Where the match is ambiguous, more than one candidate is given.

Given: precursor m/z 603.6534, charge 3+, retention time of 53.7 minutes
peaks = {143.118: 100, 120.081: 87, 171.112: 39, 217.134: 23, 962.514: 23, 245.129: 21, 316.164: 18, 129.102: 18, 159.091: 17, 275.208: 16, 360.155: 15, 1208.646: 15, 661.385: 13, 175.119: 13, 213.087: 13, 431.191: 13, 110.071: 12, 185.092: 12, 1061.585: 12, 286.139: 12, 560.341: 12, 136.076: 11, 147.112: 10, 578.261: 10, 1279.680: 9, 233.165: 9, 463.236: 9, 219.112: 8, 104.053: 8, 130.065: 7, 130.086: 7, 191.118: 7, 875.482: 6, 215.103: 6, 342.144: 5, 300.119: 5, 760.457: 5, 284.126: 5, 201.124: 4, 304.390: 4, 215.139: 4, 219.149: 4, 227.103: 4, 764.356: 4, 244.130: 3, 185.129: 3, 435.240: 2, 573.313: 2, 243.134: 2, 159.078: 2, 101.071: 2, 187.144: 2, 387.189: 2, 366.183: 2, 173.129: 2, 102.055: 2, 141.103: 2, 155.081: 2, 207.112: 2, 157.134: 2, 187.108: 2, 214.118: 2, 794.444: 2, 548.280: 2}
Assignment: AVDPFAFVSDVTGLDKK [99%]
PTMs: none | Chemical formula: C83H129N19O26 | Matched intensity: 78% | Backbone bonds with an ion: 12 of 16 | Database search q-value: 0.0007 | Protein: Uncharacterized protein (PCOR1329_LOCUS10894, A0ABN9QKF8) | Position in protein: 590-606 | Stretches of unproven order: A1-V2, P4-F5, G13-D15
Ion assignments: {"147.112": "y1", "275.208": "y2", "560.341": "y5", "661.385": "y6", "760.457": "y7", "875.482": "y8", "962.514": "y9", "1061.585": "y10", "1208.646": "y11", "1279.680": "y12", "171.112": "b2", "286.139": "b3", "129.102": "y1-H2O", "130.086": "y1-NH3", "187.108": "y3-NH3^2", "143.118": "a2", "159.078": "int(TG)", "173.129": "int(VT-CO)", "185.092": "int(DP-CO)", "191.118": "int(FA-CO)", "201.124": "int(VT)", "213.087": "int(DP)", "215.103": "int(VD)", "217.134": "int(PF-CO)", "219.112": "int(FA)", "244.130": "int(DK)", "245.129": "int(PF)", "316.164": "int(PFA)", "360.155": "int(DPF)", "366.183": "int(FAF)", "387.189": "int(TGLD)", "431.191": "int(DPFA)", "463.236": "int(PFAF)", "120.081": "imm F"}

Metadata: The sample is from Prorocentrum donghaiense. Conditions of this sample: material: cells (field phytoplankton); setting: coastal sea, dinoflagellate bloom area; extract: tryptic peptides, high-pH reversed-phase fraction. Proteolysis: trypsin. The instrument in this experiment was Q Exactive HF; ions were fragmented by HCD.